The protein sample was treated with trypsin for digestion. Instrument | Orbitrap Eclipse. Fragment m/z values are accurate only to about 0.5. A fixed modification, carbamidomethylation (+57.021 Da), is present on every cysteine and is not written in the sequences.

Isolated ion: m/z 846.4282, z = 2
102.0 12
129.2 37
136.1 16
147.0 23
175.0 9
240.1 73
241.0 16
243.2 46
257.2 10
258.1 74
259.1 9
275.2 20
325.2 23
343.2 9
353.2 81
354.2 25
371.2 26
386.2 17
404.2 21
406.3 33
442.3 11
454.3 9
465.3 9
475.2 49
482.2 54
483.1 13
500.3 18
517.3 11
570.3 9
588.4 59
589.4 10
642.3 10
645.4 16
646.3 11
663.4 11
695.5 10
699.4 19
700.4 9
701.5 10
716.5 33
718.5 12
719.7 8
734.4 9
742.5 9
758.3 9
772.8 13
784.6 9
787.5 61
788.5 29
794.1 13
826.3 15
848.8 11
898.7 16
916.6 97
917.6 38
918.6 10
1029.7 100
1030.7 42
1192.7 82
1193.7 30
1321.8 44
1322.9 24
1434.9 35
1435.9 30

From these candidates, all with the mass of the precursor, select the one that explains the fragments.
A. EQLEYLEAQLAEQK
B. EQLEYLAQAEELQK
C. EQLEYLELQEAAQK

Option A.

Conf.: firm, 99%
Fragment matches:
mz,ion
275.2,y2+
404.2,y3+
475.2,y4+
588.4,y5+
716.5,y6+
787.5,y7+
916.6,y8+
1029.7,y9+
1192.7,y10+
1321.8,y11+
1434.9,y12+
258.1,b2+
371.2,b3+
500.3,b4+
663.4,b5+
129.2,y1-H2O+
257.2,y2-H2O+
570.3,y5-H2O+
699.4,y6-NH3+
240.1,b2-H2O+
353.2,b3-H2O+
482.2,b4-H2O+
645.4,b5-H2O+
343.2,a3+
136.1,imm(Y)
483.1,b4-H2O+ iso1
589.4,y5+ iso1
700.4,y6-NH3+ iso1
788.5,y7+ iso1
917.6,y8+ iso1
1030.7,y9+ iso1
1193.7,y10+ iso1
1322.9,y11+ iso1
1435.9,y12+ iso1